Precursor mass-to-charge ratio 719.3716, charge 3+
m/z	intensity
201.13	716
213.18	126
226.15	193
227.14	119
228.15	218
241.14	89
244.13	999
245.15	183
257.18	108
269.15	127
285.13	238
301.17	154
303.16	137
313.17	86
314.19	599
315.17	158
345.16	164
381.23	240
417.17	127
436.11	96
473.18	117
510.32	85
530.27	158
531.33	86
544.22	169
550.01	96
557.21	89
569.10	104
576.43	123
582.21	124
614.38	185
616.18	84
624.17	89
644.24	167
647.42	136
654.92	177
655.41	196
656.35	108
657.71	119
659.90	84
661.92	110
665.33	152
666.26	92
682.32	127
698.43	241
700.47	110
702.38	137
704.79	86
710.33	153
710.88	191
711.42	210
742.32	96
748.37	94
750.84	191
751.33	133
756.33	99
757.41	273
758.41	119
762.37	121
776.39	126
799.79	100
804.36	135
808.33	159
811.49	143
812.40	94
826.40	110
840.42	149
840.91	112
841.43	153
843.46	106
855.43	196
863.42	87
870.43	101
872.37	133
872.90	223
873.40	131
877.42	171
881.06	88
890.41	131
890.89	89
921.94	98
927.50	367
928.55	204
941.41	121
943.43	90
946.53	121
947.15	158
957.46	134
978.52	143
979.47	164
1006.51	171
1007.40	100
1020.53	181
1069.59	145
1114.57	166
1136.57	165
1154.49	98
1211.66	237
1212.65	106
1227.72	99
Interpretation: SILVKDTQAMKEM(ox)HFHPK
Probability correct: 99%
Other contenders: n/a
Formula: C95H154N26O27S2; Calculated monoisotopic mass: 2155.0918 Da; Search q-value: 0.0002; Protein match: Pyruvate carboxylase, mitochondrial (PC, P11498); Residues: 1086-1103
Fragment annotation: 201.13: b2, 226.15: y2-H2O, 244.13: y2, 314.19: b3, 381.23: y3, 665.33: y5, 700.47: y11++, 750.84: y12++, 757.41: b7, 758.41: b7 isotope, 808.33: y13++, 812.40: y6, 872.37: y14++, 921.94: y15++, 941.41: y7, 978.52: y16++, 1069.59: y8 or b10-H2O

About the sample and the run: The sample derives from Homo sapiens. The sample: strain: HEK293A; material: cells; genotype: co-transfected NTD-RRP1B and CTD-PP1g split TurboID; treatment: biotin labeling; time: 4 h biotin labeling; extract: streptavidin affinity purification, on-bead digestion. Protease: trypsin. Instrument: LTQ Orbitrap (fragmentation by HCD). The fragment scans are low resolution (about ±0.5 m/z).